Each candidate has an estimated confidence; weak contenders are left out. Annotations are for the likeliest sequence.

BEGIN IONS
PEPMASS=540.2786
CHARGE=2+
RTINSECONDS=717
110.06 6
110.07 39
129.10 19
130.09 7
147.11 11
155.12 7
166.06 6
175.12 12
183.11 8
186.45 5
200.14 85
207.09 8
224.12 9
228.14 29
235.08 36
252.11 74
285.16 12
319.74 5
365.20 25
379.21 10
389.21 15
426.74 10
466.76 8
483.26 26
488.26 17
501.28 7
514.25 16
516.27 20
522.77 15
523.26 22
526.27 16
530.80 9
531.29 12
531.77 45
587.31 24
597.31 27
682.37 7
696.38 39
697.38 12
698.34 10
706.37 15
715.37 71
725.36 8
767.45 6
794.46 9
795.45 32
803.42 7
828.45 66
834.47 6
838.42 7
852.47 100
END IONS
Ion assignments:
| m/z | ion |
|---|---|
| 252.11 | b2 |
| 715.37 | y6 |
| 828.45 | y7 |
| 531.77 | precursor-NH3(2+) |
| 110.07 | H immonium |
| 235.08 | b2-NH3 |
| 483.26 | y8(2+) |
| 365.20 | b3 |
| 587.31 | y5 |
| 516.27 | y4 |
| 175.12 | y1 |
| 379.21 | y3 |
| 698.34 | y6-NH3 |
| 224.12 | a2 |
Match: NHLQAHFGR (prob. 99%)
Formula: C47H70N18O12
Calculated mass: 1078.5421 Da
Precursor error: +0.5 ppm
Explained intensity: 43%
Cleavages seen: 7 of 8
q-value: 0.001
Order taken from the database: F7-G8
Probably mixed in: NIGVVAHGGAGK (2+), giving y1 147.11, b2 228.14, b3 285.16, y6 526.27, y7 597.31, y8 696.38, y9 795.45, y10 852.47

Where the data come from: The sample was obtained from Desulfofundulus sp. TPOSR. Experimental condition: strain: TPOSR (DSM 110707); genome: GCF_011393055.1; material: cells; treatment: lactate (20 mM) as electron donor; time: mid-exponential phase. Peptides were generated by digestion with trypsin. Precursors were fragmented using HCD; instrument: Orbitrap Exploris 480.